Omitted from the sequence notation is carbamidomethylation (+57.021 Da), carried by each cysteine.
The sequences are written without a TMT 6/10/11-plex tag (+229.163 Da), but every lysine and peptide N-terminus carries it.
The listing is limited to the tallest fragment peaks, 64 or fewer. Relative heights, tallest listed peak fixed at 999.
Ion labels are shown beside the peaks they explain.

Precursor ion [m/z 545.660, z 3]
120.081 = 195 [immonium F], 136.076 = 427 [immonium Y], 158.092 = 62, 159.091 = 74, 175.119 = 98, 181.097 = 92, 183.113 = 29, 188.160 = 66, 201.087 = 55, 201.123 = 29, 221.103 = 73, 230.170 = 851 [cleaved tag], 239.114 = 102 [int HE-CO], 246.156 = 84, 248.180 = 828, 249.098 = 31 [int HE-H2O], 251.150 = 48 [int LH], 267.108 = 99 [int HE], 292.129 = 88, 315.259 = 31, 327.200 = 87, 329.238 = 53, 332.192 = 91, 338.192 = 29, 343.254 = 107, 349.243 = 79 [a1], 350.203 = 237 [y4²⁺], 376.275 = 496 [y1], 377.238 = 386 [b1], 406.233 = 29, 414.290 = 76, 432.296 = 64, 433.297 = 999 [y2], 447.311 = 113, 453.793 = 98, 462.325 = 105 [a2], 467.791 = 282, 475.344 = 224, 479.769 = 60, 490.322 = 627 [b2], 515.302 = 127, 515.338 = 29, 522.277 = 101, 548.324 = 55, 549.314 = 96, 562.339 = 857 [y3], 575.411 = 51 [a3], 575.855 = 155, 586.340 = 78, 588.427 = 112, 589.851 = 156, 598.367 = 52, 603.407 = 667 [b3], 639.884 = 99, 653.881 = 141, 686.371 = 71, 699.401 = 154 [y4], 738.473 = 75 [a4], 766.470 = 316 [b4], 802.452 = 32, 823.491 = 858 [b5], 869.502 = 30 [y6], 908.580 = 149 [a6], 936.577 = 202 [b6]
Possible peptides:
1. FLLYGLHEGK - 0.99
Mods: only the fixed ones; Formula: C73[13C]8H125N15[15N]2O18; Monoisotopic mass: 1633.9598 Da; Explained intensity: 66%; Observed mass: 1633.958 Da

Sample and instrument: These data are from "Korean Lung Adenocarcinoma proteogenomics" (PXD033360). The sample material stems from Homo sapiens. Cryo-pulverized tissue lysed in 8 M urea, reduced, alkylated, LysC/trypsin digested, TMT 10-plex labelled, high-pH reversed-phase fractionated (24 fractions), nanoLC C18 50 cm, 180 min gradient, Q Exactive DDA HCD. The sample: material: lung tissue; clinical group: never-smoker lung adenocarcinoma without EGFR or ALK alteration; extract: tryptic peptides, high-pH reversed-phase fraction, global proteome; fraction: 16. The proteins had been digested by trypsin. Instrument: Q Exactive; fragmentation: HCD.